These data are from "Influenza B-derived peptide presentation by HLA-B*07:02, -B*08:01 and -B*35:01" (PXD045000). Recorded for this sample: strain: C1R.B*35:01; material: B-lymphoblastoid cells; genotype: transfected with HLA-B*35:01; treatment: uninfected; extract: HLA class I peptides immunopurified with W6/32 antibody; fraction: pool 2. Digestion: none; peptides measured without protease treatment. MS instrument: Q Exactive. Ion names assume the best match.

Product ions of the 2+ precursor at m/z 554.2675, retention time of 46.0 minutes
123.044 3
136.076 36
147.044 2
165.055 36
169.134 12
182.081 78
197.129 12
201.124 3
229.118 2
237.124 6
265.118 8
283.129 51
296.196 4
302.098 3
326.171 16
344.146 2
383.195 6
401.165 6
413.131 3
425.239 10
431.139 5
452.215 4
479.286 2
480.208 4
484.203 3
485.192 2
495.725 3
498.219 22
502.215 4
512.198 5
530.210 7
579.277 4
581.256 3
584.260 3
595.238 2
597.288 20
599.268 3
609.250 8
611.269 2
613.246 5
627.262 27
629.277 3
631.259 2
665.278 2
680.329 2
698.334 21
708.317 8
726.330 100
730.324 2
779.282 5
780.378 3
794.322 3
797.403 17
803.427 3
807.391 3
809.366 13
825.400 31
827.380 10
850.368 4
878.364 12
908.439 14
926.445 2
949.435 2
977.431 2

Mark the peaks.
182.081 -> y1, 283.129 -> y2, 197.129 -> b2, 296.196 -> b3, 425.239 -> b4, 597.288 -> b6, 726.330 -> b7, 825.400 -> b8, 926.445 -> b9, 265.118 -> y2-H2O, 665.278 -> y6-H2O, 794.322 -> y7-H2O, 579.277 -> b6-H2O, 708.317 -> b7-H2O, 807.391 -> b8-H2O, 908.439 -> b9-H2O, 169.134 -> a2, 698.334 -> a7, 797.403 -> a8, 201.124 -> int. VT, 229.118 -> int. VE, 302.098 -> int. EGD, 326.171 -> int. PVE, 344.146 -> int. DEV, 383.195 -> int. PVEG, 401.165 -> int. VEGD, 431.139 -> int. EGDE, 498.219 -> int. PVEGD, 627.262 -> int. PVEGDE, 136.076 -> imm(Y)

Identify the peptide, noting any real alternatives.
VPVEGDEVTY (99%)

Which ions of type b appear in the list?
b2, b3, b4, b6, b7, b8 and b9.

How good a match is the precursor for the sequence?
By calculation the m/z is 554.2639, which means an error of +6.6 ppm.

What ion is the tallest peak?
The peak at m/z 726.330 is b7: the first 7 residues (VPVEGDE), charge 1+.